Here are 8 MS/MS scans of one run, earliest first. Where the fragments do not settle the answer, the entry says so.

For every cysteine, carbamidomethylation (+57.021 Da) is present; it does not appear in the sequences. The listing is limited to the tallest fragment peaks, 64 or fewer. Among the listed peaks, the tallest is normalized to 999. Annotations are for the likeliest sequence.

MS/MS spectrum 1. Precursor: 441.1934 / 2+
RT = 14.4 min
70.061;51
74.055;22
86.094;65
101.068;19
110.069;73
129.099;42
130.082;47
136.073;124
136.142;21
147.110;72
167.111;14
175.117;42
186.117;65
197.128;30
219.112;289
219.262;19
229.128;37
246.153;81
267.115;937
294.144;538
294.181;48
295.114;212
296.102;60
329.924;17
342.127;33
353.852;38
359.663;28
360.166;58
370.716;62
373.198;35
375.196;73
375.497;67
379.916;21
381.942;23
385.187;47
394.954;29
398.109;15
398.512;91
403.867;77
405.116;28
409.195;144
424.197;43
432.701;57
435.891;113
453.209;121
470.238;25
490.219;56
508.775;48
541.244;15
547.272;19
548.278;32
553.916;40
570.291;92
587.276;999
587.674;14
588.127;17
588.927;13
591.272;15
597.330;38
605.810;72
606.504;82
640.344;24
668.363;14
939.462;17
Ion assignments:
mz,ion
587.28,y5
267.12,a2
294.14,y5 2+
295.11,b2
136.07,immonium Y
246.15,y2
375.20,y3
490.22,y4
175.12,y1
229.13,y2-NH3
342.13,internal PDE
359.66,y6 2+
Proposed sequence: YMPDEAR [99%]
Mods: none; Error: -3.0 ppm; Intensity explained: 55%; Bonds covered: 6 of 6

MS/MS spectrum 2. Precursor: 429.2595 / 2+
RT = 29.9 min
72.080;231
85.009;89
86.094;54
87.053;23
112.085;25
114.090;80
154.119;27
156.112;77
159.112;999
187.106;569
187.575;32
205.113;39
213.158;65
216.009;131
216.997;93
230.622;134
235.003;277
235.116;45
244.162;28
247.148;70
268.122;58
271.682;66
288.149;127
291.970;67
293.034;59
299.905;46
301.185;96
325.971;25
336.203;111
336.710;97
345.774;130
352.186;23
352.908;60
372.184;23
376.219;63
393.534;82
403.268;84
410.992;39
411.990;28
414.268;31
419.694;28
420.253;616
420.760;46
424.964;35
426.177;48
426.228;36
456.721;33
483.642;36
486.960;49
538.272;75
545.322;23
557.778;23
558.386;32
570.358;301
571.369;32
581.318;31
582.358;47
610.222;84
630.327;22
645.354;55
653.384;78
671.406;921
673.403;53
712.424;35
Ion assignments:
mz,ion
159.11,a2
671.41,y7
420.25,precursor-H2O 2+
187.11,b2
570.36,y6
72.08,immonium V
336.20,y7 2+
301.19,y3
213.16,internal VL
86.09,immonium L/I
426.23,b5-H2O
414.27,y4
244.16,y2
Proposed sequence: SVTGVLGPK [95%]
Mods: none; Error: +3.1 ppm; Intensity explained: 57%; Bonds covered: 5 of 8

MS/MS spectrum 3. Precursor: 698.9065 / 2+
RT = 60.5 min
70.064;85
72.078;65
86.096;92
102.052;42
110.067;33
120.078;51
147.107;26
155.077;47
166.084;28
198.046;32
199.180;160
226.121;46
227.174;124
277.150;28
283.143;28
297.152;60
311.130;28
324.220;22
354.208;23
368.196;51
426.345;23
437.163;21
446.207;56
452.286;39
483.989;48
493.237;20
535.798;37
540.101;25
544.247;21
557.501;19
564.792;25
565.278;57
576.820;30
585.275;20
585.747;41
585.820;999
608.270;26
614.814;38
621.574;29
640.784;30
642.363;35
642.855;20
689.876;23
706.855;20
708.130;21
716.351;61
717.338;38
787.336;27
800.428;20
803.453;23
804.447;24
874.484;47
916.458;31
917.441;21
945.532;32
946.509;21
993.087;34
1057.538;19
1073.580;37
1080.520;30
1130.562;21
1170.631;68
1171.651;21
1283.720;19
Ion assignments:
mz,ion
585.82,y12 2+
199.18,a2
227.17,b2
86.10,immonium L/I
70.06,immonium P
1170.63,y12
874.48,y8
452.29,b5
1073.58,y11
642.36,y13 2+
945.53,y9
576.82,y12-H2O 2+
803.45,y7
1283.72,y13
Proposed sequence: ILPGAAATEIELAK [90%]
Mods: none; Error: +0.8 ppm; Intensity explained: 53%; Bonds covered: 6 of 13

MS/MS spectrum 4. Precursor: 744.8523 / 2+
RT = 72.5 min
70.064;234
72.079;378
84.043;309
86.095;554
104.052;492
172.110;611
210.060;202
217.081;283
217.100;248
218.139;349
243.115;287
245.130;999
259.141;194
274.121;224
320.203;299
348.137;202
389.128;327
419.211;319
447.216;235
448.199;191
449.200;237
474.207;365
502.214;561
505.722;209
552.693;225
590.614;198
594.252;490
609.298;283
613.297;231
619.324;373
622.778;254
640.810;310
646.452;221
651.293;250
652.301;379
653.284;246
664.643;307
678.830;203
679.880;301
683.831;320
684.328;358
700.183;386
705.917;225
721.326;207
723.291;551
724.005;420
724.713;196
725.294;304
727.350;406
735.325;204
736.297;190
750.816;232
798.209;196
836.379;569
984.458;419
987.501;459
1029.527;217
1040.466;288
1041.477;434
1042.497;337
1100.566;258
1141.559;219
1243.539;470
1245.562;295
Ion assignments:
mz,ion
502.21,b5
86.10,immonium L/I
987.50,y8
727.35,y6
389.13,b4
84.04,immonium E-H2O
217.08,b2
Proposed sequence: SEGDLFLNGAYFR [90%]
Mods: none; Error: -9.7 ppm; Intensity explained: 14%; Bonds covered: 4 of 12

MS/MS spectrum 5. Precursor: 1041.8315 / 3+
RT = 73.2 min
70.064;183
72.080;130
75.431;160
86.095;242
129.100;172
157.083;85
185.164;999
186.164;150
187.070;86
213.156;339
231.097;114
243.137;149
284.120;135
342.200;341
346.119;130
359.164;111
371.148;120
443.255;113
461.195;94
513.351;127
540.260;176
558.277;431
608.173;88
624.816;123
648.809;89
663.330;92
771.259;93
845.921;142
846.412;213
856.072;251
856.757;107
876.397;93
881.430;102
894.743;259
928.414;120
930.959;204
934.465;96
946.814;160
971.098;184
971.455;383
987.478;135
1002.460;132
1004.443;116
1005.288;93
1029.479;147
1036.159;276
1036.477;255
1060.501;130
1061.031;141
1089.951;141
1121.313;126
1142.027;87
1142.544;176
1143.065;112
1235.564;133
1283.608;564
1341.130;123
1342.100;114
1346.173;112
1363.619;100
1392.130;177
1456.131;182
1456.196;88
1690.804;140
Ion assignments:
mz,ion
185.16,a2
1283.61,y22 2+
558.28,b5
971.46,y8-NH3
342.20,b3
213.16,b2
1036.16,precursor-NH3 3+
86.10,immonium L/I
930.96,y16 2+
70.06,immonium P
1456.13,y25 2+
540.26,b5-H2O
845.92,y14 2+
1690.80,y14
1060.50,y18 2+
72.08,immonium V
513.35,y4
1341.13,y23 2+
624.82,y10 2+
1004.44,b9
231.10,internal ET
443.26,b4
881.43,y15 2+
1142.03,y19 2+
187.07,internal GE
Proposed sequence: VIETDPGEYCVVAPDTELFCEGEPIKR [90%]
Mods: only the fixed ones; Error: +4.8 ppm; Intensity explained: 52%; Bonds covered: 11 of 26

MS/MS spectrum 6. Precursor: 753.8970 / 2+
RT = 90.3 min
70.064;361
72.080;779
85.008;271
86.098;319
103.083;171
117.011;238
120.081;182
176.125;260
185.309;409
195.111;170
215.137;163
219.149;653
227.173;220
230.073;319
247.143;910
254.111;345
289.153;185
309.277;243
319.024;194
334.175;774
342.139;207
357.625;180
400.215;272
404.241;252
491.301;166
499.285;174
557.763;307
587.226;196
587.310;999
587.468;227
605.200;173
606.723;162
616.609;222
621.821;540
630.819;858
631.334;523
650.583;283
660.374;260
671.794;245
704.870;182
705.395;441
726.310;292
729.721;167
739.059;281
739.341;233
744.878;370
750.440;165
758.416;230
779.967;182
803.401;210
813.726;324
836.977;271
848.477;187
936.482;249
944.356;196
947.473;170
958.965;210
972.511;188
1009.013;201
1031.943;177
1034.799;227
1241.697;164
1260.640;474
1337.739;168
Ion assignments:
mz,ion
587.31,y11 2+
247.14,b2
630.82,y12 2+
72.08,immonium V
334.18,b3
219.15,a2
621.82,y12-H2O 2+
1260.64,y12
705.40,y7
744.88,precursor-H2O 2+
70.06,immonium P
86.10,immonium L/I
120.08,immonium F
Proposed sequence: VFSPEEISAMVLGK [60%]

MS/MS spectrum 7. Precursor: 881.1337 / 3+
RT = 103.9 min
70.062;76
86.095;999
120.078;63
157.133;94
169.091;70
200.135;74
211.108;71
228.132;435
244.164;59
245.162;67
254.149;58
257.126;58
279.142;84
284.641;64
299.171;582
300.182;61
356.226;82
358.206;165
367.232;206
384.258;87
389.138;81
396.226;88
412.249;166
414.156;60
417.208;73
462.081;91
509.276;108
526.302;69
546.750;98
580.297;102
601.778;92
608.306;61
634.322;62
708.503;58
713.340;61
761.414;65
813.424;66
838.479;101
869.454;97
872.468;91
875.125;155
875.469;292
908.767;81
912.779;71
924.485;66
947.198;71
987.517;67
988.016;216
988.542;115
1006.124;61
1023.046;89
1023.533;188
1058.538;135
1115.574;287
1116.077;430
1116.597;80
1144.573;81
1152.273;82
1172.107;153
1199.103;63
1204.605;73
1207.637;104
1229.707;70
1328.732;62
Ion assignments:
mz,ion
86.10,immonium L/I
299.17,b3
228.13,b2
1116.08,y21 2+ isotope
875.47,precursor-NH3 3+
1115.57,y21 2+
412.25,b4
358.21,y3
875.13,precursor-H2O 3+
1172.11,y22 2+
1058.54,y20 2+
509.28,b5-NH3
1207.64,y23 2+
872.47,y16 2+
1023.05,y19 2+
384.26,a4
1116.60,y10
211.11,b2-NH3
526.30,b5
987.52,y18 2+
1199.10,y23-NH3 2+
1328.73,y12
244.16,y2
257.13,internal NAA
Proposed sequence: INAINAATEAACLVLSVDETVKNPK [90%]
Mods: only the fixed ones; Error: +0.0 ppm; Intensity explained: 58%; Bonds covered: 11 of 24

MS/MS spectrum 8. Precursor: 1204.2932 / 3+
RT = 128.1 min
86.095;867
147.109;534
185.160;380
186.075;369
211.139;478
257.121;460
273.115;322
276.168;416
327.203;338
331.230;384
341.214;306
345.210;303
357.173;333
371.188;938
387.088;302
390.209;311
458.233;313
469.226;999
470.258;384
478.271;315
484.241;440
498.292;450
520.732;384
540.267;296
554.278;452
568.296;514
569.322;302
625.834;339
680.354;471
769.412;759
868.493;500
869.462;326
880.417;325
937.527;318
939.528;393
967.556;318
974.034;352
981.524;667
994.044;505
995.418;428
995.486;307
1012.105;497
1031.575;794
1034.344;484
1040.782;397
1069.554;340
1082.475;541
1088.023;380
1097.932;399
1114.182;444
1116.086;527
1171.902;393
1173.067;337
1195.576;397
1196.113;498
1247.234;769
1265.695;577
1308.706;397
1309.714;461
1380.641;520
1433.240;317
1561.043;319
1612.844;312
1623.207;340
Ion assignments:
mz,ion
469.23,internal PEEI
371.19,b4
86.10,immonium L/I
769.41,b8
1082.48,y10
147.11,y1
1380.64,y13
568.30,internal PEEIV
994.04,b19-NH3 2+
868.49,b9
680.35,y6
1309.71,b13 isotope
257.12,internal AGQ
1195.58,y11
1308.71,b13
470.26,b5
331.23,y3
1088.02,y21 2+
327.20,internal VGVA
880.42,y8
967.56,b10
341.21,internal AVVA
569.32,b6
Proposed sequence: DALAVVAEVVNQVKPEEIVGVAGQLSDAESMMALK [90%]
Mods: none; Error: -1.6 ppm; Intensity explained: 41%; Bonds covered: 15 of 34

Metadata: Species: Morus alba. Experimental condition: material: suspension culture cells; extract: total protein, phenol extraction, tryptic digest; treatment: control (unelicited); time: 72 h. Proteins were proteolysed with trypsin. The instrument was 6550 iFunnel Q-TOF LC/MS, and the fragmentation method was CID.